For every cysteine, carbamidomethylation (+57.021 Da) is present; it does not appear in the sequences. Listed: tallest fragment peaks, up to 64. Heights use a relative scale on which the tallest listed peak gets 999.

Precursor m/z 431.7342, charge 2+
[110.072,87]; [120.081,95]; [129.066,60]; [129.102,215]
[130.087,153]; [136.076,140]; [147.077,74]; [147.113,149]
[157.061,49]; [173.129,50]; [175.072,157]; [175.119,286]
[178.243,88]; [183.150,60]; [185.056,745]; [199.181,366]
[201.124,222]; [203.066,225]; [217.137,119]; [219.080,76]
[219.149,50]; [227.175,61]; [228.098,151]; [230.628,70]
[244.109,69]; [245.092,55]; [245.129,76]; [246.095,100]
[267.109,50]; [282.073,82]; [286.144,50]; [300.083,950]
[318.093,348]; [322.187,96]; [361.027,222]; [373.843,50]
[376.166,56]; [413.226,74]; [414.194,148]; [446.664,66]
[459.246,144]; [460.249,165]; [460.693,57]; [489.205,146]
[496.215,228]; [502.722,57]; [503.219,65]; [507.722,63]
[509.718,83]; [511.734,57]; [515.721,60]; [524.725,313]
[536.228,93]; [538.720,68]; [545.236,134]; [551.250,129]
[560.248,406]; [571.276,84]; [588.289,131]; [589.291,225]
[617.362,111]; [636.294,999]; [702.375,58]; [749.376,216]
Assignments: y1 = 175.119, a2 = 199.181, b2 = 227.175, y3-NH3 = 376.166, y5 = 636.294, y6 = 749.376
Putative peptide: IIGWMSR
Confidence: more likely than not, 80%
Neutral mass: 861.454 Da

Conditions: Species sampled: Moorella thermoacetica ATCC 39073. Conditions of this sample: strain: ATCC 39073. The digestion used trypsin. Setup: Orbitrap Fusion Lumos, HCD.